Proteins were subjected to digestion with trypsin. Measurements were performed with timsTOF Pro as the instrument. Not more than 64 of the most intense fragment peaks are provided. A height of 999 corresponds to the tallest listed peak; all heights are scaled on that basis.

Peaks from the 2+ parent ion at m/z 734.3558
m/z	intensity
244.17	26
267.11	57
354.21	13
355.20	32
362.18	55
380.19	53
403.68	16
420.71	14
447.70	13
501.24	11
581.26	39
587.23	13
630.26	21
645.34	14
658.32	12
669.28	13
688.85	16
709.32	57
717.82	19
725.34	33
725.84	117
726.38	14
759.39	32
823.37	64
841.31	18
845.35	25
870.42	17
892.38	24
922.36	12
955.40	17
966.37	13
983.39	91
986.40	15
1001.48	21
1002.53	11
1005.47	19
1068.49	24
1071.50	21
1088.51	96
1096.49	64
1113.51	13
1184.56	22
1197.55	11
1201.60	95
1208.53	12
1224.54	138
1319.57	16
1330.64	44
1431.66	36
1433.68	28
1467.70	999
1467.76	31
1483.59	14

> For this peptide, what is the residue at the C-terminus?
Lysine, symbol K.

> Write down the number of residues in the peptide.
Number of residues: 12.

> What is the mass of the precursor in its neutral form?
From (m/z − 1.00728) × 2 we get 1466.697 Da.

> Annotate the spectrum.
244.17 [y(2)+ +PK]; 645.34 [y(5)+ +C(cam)LQ]; 759.39 [y(6)+ +N]; 1001.48 [y(8)+ +NQ]; 501.24 [y(8)++]; 1088.51 [y(9)+ +S]; 1201.60 [y(10)+ +L]; 1330.64 [y(11)+ +E]; 267.11 [b(2)+ +HE]; 380.19 [b(3)+ +L]; 581.26 [b(5)+ +SN]; 709.32 [b(6)+ +Q]; 823.37 [b(7)+ +N]; 983.39 [b(8)+ +C(cam)]; 1096.49 [b(9)+ +L]; 1224.54 [b(10)+ +Q]; 354.21 [y(3)-H2O+]; 355.20 [y(3)-NH3+]; 870.42 [y(7)-NH3+]; 1071.50 [y(9)-NH3+]; 1184.56 [y(10)-NH3+]; 362.18 [b(3)-H2O+]; 403.68 [b(7)-NH3++]; 966.37 [b(8)-NH3+]; 955.40 [a(8)+]; 1068.49 [a(9)+]; 725.34 [precursor-H2O++]; 725.84 [precursor-NH3++]; 1467.70 [precursor+]

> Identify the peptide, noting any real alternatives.
HELSNQNC(cam)LQPK (confident, 99%)

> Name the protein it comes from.
SUEL-type lectin domain-containing protein (A0A8K9X991, Oncorhynchus mykiss), residues 266 to 277; it is shared, with other genes numbering 6.